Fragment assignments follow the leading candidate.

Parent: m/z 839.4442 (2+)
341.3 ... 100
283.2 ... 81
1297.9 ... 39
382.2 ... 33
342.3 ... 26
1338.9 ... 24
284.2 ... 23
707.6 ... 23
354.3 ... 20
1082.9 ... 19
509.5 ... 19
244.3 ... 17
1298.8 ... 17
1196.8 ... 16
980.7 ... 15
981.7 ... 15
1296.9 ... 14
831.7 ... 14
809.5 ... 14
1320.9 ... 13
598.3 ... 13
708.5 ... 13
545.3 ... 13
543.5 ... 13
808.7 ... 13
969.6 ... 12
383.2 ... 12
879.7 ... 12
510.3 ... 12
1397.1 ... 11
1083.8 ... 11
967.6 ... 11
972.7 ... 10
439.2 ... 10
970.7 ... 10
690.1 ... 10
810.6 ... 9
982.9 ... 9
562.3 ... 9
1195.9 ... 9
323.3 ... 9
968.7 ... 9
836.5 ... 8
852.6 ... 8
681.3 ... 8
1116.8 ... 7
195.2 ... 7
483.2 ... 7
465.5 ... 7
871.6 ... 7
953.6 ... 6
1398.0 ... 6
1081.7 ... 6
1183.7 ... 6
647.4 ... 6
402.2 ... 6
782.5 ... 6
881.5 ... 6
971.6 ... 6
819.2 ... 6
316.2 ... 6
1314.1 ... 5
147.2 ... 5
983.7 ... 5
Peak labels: [(147.2, "y1"), (244.3, "y2"), (341.3, "y3"), (509.5, "y5"), (707.6, "y7"), (808.7, "y8"), (879.7, "y9"), (980.7, "y10"), (1081.7, "y11"), (1195.9, "y12"), (1296.9, "y13"), (283.2, "b3"), (382.2, "b4"), (483.2, "b5"), (323.3, "y3-H2O"), (465.5, "b5-H2O"), (681.3, "b7-NH3"), (782.5, "b8-NH3"), (852.6, "b9-H2O"), (953.6, "b10-H2O"), (1320.9, "b14-NH3"), (354.3, "a4"), (708.5, "y7 13C")]
Possible identities:
1. PGQVTNTTATPTPAPPK | 0.99
Modified residues: none | Chemical formula: C73H120N20O25 | Calculated monoisotopic mass: 1676.8733 Da | Error: +0.3 ppm | Bonds covered: 12 of 16 | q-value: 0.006 | Protein's organism: Deinococcus radiodurans | Precursor neutral mass: 1676.874 Da

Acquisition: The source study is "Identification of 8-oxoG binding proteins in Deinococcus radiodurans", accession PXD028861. The specimen is from Deinococcus radiodurans R1 = ATCC 13939 = DSM 20539. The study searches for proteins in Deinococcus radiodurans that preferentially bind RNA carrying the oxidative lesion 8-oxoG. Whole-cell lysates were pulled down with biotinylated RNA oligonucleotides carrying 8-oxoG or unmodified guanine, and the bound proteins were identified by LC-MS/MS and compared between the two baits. Enzyme: trypsin. How were the ions fragmented? By HCD. MS2 resolution: low (0.5 m/z tolerance).